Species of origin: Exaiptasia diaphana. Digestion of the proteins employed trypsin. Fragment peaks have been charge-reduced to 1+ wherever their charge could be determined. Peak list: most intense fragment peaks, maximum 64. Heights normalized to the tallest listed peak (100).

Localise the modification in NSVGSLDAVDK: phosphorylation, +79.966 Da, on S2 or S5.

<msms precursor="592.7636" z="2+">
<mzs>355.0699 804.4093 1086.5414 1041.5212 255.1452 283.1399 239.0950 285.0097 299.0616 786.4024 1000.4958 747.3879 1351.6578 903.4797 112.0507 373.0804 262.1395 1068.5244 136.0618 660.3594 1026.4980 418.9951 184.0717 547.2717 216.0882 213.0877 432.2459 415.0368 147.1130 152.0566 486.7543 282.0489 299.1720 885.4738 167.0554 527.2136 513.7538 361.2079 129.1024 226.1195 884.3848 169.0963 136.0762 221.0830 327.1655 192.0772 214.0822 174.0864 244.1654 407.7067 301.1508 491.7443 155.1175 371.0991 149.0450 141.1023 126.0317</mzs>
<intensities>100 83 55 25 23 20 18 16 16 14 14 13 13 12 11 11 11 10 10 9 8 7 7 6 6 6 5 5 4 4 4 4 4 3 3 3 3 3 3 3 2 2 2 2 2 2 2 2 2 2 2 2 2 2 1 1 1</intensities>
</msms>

The site is S2, that is, NS(ph)VGSLDAVDK. Fits S2, not S5: y7+ at 747.3879, y8+ at 804.4093 and y9+ at 903.4797.

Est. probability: 99%
Ions assigned:
| m/z | ion |
|---|---|
| 129.1024 | y1-H2O+ |
| 147.1130 | y1+ |
| 184.0717 | b2-H3PO4+ |
| 262.1395 | y2+ |
| 282.0489 | b2+ |
| 283.1399 | b3-H3PO4+ |
| 361.2079 | y3+ |
| 432.2459 | y4+ |
| 486.7543 | y10-H3PO4++ |
| 547.2717 | y5+ |
| 660.3594 | y6+ |
| 747.3879 | y7+ |
| 786.4024 | y8-H2O+ |
| 804.4093 | y8+ |
| 885.4738 | y9-H2O+ |
| 903.4797 | y9+ |